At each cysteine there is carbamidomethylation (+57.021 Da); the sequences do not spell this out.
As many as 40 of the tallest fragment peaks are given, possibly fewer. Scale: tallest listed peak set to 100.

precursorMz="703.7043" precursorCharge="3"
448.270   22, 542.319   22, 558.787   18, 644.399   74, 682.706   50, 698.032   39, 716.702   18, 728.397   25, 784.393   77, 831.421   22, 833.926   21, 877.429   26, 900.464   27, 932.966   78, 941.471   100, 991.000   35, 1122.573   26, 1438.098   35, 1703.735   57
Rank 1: KVQSVGEKMEM[+15.9949]TTPVITSK
Assignment confidence: 0.99
PTMs: oxidation on M11 | Elemental formula: C89H157N23O31S2 | Calculated monoisotopic mass: 2108.0857 Da | Precursor error: +2.5 ppm | Order not shown by the fragments: G6-E7, K8-M9, M11-T13, P14-V15, I16-K19
Fragment ions: y4 448.270, b5 542.319, b10++ 558.787, y6 644.399, prec-NH3+++ 698.032, b7 728.397, y14++ 784.393, b15++ 831.421, y15++ 833.926, y16++ 877.429, y17-NH3++ 932.966, y17++ 941.471, y18++ 991.000, y10 1122.573

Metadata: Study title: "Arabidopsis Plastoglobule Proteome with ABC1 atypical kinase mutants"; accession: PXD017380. Sample source (organism): Arabidopsis thaliana. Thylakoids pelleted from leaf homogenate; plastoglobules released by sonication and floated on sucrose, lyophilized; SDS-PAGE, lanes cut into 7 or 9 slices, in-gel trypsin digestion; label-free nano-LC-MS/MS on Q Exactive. Sample conditions: strain: Col-0; time: 2.5 weeks growth; medium: soil, 16 hour photoperiod. Proteolysis was carried out with trypsin. Run on Q Exactive.